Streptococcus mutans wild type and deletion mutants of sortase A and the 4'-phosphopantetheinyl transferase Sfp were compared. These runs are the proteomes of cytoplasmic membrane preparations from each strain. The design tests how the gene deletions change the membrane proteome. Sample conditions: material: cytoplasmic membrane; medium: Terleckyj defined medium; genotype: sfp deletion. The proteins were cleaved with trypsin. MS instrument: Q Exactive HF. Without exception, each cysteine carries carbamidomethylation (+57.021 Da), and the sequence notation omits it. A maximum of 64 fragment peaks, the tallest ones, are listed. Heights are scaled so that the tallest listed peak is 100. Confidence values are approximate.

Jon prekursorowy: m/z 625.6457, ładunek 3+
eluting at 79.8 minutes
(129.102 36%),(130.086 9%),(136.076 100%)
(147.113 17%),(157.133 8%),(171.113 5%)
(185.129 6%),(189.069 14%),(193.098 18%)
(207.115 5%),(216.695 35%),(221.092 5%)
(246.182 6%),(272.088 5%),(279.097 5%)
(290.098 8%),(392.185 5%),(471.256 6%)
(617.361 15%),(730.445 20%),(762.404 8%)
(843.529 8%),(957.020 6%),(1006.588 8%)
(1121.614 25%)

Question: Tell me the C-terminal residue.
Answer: Residue: lysine (K).

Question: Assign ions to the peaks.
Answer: {"y1 +K": 147.113, "y2 +V": 246.182, "y5 +KEN": 617.361, "y6 +L": 730.445, "y7 +I": 843.529, "y8 +Y": 1006.588, "y9 +D": 1121.614, "y13²⁺": 762.404, "b2 +MG": 189.069, "y1-H2O": 129.102, "y1-NH3": 130.086, "y4-H2O": 471.256, "int GY-CO": 193.098, "int GY": 221.092, "int SSD-H2O": 272.088, "int DY": 279.097, "int SSD": 290.098, "immonium Y": 136.076}

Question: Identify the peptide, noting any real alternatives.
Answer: MGYSSDIDYILKENVK, confident

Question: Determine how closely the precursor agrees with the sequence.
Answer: The theoretical value, m/z 625.6450, yields a relative error of +1.1 ppm.

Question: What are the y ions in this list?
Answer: y1, y2, y5, y6, y7, y8, y9 and y13.

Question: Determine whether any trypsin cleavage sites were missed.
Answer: The sequence shows 1: after K12.